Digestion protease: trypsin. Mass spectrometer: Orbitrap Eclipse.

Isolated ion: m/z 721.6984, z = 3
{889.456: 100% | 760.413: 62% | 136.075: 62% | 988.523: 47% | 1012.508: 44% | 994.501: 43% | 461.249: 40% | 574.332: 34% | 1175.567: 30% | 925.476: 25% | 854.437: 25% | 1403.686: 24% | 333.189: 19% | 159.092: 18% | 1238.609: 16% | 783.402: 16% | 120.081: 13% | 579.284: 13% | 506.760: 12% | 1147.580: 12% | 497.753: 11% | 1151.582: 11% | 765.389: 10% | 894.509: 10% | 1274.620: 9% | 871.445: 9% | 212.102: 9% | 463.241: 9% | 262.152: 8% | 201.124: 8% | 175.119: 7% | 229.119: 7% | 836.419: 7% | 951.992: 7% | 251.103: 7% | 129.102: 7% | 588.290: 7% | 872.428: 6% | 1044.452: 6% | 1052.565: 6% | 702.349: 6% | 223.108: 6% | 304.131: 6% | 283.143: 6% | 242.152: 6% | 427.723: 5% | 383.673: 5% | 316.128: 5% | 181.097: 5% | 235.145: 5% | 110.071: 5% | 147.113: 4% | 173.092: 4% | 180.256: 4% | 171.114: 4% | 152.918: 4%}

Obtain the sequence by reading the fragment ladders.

The precursor sits at m/z 721.6984 with charge 3+, so the neutral mass is 2162.073 Da.

Reading from the C-terminal end, the y series starts at water plus a proton (19.018):
y1 175.119: +156.101 = R
y2 262.152: +87.033 = S
y3 333.189: +71.037 = A
y4 461.249: +128.060 = Q
y5 574.332: +113.083 = L/I
y6 760.413: +186.081 = W
y7 889.456: +129.043 = E
y8 988.523: +99.067 = V
y9 1151.582: +163.059 = Y
y10 1238.609: +87.027 = S
End of the y ladder to MH+: 924.47 = a gap, not read here

For the b series, read from the N-terminus and start from a proton (1.007):
b 783.402: +782.395 = a gap, not read here
b 854.437: +71.035 = A
b 925.476: +71.039 = A
b 1012.508: +87.032 = S
b 1175.567: +163.059 = Y
b 1403.686: +228.119 = perhaps D + L/I, or E + V (order unknown)

Reading, N- to C-terminus: <782.395>AASYVEWLQASR (unresolved stretches are given as masses). L stands for leucine or isoleucine, which have the same mass.

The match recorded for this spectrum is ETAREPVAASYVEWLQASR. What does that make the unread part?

The gap of 782.395 is ETAREPV, calculated 782.392.
Calculated mass 2162.076 Da; observed 2162.073 Da.

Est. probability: 0.99
Peak identities:
* 136.075 = imm Y
* 159.092 = imm W
* 171.114 = internal VA
* 173.092 = internal TA
* 175.119 = y1
* 201.124 = internal VE-CO
* 223.108 = internal SY-CO
* 229.119 = internal VE
* 242.152 = internal LQ
* 251.103 = internal SY
* 262.152 = y2
* 316.128 = internal EW
* 333.189 = y3
* 427.723 = b8++
* 461.249 = y4
* 463.241 = b9++
* 497.753 = b10-H2O++
* 506.760 = b10++
* 574.332 = y5
* 579.284 = b11-H2O++
* 588.290 = b11++
* 702.349 = b13++
* 760.413 = y6
* 765.389 = b7-H2O
* 783.402 = b7
* 854.437 = b8
* 871.445 = y7-H2O
* 872.428 = y7-NH3
* 889.456 = y7
* 925.476 = b9
* 988.523 = y8
* 994.501 = b10-H2O
* 1012.508 = b10
* 1147.580 = a11
* 1151.582 = y9
* 1175.567 = b11
* 1238.609 = y10
* 1403.686 = b13